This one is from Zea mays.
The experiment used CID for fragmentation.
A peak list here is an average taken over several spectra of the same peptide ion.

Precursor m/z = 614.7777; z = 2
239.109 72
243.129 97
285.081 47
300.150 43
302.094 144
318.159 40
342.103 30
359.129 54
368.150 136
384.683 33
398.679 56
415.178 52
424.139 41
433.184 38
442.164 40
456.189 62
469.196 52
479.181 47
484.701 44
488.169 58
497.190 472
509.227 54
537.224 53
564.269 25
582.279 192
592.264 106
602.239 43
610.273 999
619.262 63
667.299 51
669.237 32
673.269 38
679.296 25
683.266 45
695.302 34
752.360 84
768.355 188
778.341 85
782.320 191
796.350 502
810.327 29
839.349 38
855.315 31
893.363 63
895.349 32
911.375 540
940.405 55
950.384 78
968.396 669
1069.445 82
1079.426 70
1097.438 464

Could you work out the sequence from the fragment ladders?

The precursor at m/z 614.7777, charge 2+, has a neutral mass of 1227.541 Da.

y ladder (C-terminus first), start = water + proton (19.018):
y? 318.159: +299.141 = a stretch of undetermined residues
y? 433.184: +115.025 = D
y? 619.262: +186.078 = W
The whole peptide (MH+) lies 609.29 above the last y ion, matching a stretch of undetermined residues

Starting from a proton (1.007), the b series reads from the N-terminus:
b2 239.109: +238.102 = possibly H + T
b3 368.150: +129.041 = E
b4 497.190: +129.040 = E
b5 610.273: +113.083 = L/I
b6 796.350: +186.077 = W
b7 911.375: +115.025 = D
b8 968.396: +57.021 = G
b9 1097.438: +129.042 = E
Delta mass, final b ion to full peptide (MH+ minus water): 113.10 = L/I

Reading, N- to C-terminus: <238.102>EELWDGEL (unresolved stretches are given as masses). L = Leu or Ile.

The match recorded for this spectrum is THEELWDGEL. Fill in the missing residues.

TH accounts for the 238.102 gap (calc. 238.107).
The peptide's calculated mass is 1227.541 Da.

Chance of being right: 99%
Ion assignments: 239.109 is b2 | 243.129 is y2-H2O | 300.150 is y3-H2O | 302.094 is int DGE | 318.159 is y3 | 359.129 is int WDG | 368.150 is b3 | 398.679 is b6++ | 415.178 is y4-H2O | 433.184 is y4 | 456.189 is b7++ | 469.196 is a4 | 479.181 is b4-H2O | 484.701 is b8++ | 488.169 is int WDGE | 497.190 is b4 | 509.227 is int HEEL | 582.279 is a5 | 592.264 is b5-H2O | 610.273 is b5 | 619.262 is y5 | 768.355 is a6 | 778.341 is b6-H2O | 796.350 is b6 | 893.363 is b7-H2O | 911.375 is b7 | 940.405 is a8 | 950.384 is b8-H2O | 968.396 is b8 | 1069.445 is a9 | 1079.426 is b9-H2O | 1097.438 is b9